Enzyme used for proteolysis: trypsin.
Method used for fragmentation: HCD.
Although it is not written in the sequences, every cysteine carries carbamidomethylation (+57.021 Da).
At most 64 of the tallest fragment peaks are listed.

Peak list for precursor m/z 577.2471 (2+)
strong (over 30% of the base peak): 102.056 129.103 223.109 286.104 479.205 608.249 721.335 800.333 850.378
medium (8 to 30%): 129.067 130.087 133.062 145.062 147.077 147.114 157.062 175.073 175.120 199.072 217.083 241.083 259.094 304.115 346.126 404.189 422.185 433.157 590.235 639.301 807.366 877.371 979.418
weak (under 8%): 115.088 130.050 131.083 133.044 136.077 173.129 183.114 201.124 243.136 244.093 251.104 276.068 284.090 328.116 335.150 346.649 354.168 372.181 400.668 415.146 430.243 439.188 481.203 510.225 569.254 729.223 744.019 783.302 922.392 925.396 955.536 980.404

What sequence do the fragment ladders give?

Converting the precursor at m/z 577.2471 (2+) to neutral mass gives 1152.480 Da.

Starting from water plus a proton (19.018), the y series reads from the C-terminus:
y1 175.120: +156.102 = R
y2 335.150: +160.030 = C(+57.02)
y3 422.185: +87.035 = S
y4 479.205: +57.020 = G
y5 608.249: +129.044 = E
y6 721.335: +113.086 = L/I
y7 850.378: +129.043 = E
y8 979.418: +129.040 = a mass that would fit E
How far from the last y ion to MH+? 174.07 = a mass that would fit S + S

The b series is read from the N-terminus and starts from a proton (1.007):
b2 175.073: +174.066 = a mass that would fit S + S
b3 304.115: +129.042 = a mass that would fit E
b4 433.157: +129.042 = E

Reading, N- to C-terminus: <174.066><129.042>ELEGSCR (unresolved stretches are given as masses). Each L may be isoleucine.

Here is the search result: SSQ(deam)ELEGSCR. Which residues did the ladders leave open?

174.066: SS, 174.064 by calculation
129.042: Q(deam), 129.043 by calculation
Whole peptide: calculated 1152.472 Da, measured 1152.480.

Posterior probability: 0.99
Peak labels: immonium E 102.056; immonium C(cam) 133.044; internal-GS 145.062; a2 147.077; b2-H2O 157.062; b2 175.073; y1 175.120; internal-SQ(deam)-H2O 199.072; internal-SQ(deam) 217.083; internal-Q(deam)E-H2O 241.083; internal-EL 243.136; internal-Q(deam)E 259.094; b3-H2O 286.104; b3 304.115; internal-SQ(deam)E-H2O 328.116; y2 335.150; internal-SQ(deam)E 346.126; internal-Q(deam)EL-H2O 354.168; internal-Q(deam)EL 372.181; b4-H2O 415.146; y3 422.185; b4 433.157; y4 479.205; y8-H2O^2+ 481.203; y5-H2O 590.235; y5 608.249; y6 721.335; y7 850.378; y8 979.418